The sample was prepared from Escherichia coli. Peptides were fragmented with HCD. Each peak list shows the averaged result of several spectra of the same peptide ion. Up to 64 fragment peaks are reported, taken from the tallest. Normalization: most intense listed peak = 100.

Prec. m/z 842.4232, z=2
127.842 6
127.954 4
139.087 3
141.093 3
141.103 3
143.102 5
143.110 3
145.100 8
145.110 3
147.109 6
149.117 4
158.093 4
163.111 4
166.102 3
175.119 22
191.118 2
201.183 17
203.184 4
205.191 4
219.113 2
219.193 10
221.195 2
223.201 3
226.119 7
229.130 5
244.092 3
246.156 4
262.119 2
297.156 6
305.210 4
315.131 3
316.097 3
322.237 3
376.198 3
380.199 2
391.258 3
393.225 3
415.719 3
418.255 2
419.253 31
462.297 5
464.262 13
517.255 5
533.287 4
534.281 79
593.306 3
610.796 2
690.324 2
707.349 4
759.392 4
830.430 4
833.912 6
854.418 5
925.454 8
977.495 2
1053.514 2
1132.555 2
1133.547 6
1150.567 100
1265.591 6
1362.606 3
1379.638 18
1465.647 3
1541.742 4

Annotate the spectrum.
  175.12 y1 +R
  246.16 y2 +A
  393.23 y3 +F
  464.26 y4 +A
  593.31 y5 +E
  707.35 y6 +N
  854.42 y7 +F
  925.45 y8 +A
  1053.51 y9 +Q
  1150.57 y10 +P
  1265.59 y11 +D
  419.25 b1 +(itraq8)-N
  534.28 b2 +D
  759.39 b4 +PQ
  830.43 b5 +A
  977.50 b6 +F
  158.09 y1-17
  229.13 y2-17
  376.20 y3-17
  690.32 y6-17
  1132.56 y10-18
  1133.55 y10-17
  517.26 b2-17
  391.26 a1
  833.91 precursor-17^2
  191.12 internal-AF-28
  219.11 internal-AF
  226.12 internal-PQ
  244.09 internal-NE
  262.12 internal-FN
  297.16 internal-PQA
  315.13 internal-NEA
  305.21 tag ion

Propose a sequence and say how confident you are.
(itraq8)-NDPQAFNEAFAR (99%)

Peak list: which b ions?
b1, b2, b4, b5 and b6.

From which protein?
Catalase-peroxidase (katG, P13029), residues 395 to 406.